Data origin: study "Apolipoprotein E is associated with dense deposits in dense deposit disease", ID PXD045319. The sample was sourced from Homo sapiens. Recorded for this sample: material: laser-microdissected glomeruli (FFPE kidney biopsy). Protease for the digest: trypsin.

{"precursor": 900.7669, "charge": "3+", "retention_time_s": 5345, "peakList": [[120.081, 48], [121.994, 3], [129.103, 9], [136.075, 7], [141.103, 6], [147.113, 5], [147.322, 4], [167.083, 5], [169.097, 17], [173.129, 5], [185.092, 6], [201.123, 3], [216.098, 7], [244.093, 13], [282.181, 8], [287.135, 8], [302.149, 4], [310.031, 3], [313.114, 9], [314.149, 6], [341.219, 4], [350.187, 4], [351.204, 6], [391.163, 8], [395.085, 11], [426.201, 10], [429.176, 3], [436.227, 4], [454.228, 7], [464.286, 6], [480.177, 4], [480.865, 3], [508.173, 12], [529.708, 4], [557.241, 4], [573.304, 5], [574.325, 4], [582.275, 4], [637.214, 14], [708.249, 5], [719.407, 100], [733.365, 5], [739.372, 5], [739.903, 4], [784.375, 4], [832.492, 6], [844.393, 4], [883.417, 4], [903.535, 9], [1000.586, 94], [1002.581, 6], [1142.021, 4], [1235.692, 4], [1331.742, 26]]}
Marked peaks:
y(1): 147.113
y(3): 351.204
y(4): 464.286
y(7): 719.407
y(8): 832.492
y(9): 903.535
y(10): 1000.586
y(11)^2: 574.325
y(13): 1331.742
b(2): 244.093
b(3): 395.085
b(4): 508.173
b(5): 637.214
b(6): 708.249
y(1)-18: 129.103
a(2): 216.098
a(4): 480.177
int. PA-28: 141.103
int. PS-18: 167.083
int. PA: 169.097
int. PS: 185.092
int. PAI: 282.181
int. FQD: 391.163
int. PSALGF: 573.304
immonium F: 120.081
Assignment: NEC(triox)LEAGTLFQDPSFPAIPSALGFK
Confidence in the match: highly likely
Other possibilities: -
Mods: trioxidation on C3 | Precursor mass error: -0.0 ppm | Bond coverage: 14 of 24 | Neutral mass: 2699.279 Da | Stretches of unproven order: N1-E2, G7-D12, P13-S14, P19-A21, G23-F24